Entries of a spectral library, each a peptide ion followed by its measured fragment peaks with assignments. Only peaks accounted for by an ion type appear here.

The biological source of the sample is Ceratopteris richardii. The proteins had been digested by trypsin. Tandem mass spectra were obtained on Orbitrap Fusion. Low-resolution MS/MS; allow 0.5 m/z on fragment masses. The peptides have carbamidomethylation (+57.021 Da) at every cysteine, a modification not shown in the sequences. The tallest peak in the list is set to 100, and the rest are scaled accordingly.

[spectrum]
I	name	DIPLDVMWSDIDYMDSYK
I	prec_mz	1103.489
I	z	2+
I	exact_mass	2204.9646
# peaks
(653.20 7) (b6)
(784.47 4) (b7)
(921.34 5) (y7)
(970.49 15) (b8)
(971.62 5) (b8 M+1)
(989.59 100) (y16^2)
(1057.46 7) (b9)
(1058.48 5) (b9 M+1)
(1149.52 11) (y9)
(1150.39 5) (y9 M+1)
(1172.62 4) (b10)
(1236.49 25) (y10)
(1237.41 20) (y10 M+1)
(1285.59 9) (b11)
(1422.53 18) (y11)
(1553.56 13) (y12)
(1554.66 16) (y12 M+1)
Match confidence: 99%

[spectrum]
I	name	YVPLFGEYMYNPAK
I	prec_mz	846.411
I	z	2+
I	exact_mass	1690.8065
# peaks
(620.10 3) (b5)
(715.39 100) (y12^2)
(723.11 2) (y6)
(837.39 4) (precursor-H2O^2)
(886.20 3) (y7)
(1072.22 5) (y9)
(1073.31 4) (y9 M+1)
(1100.22 2) (b9)
(1219.26 4) (y10)
(1220.24 3) (y10 M+1)
(1263.22 3) (b10)
(1377.34 3) (b11)
(1429.38 9) (y12)
(1430.31 8) (y12 M+1)
Match confidence: 99%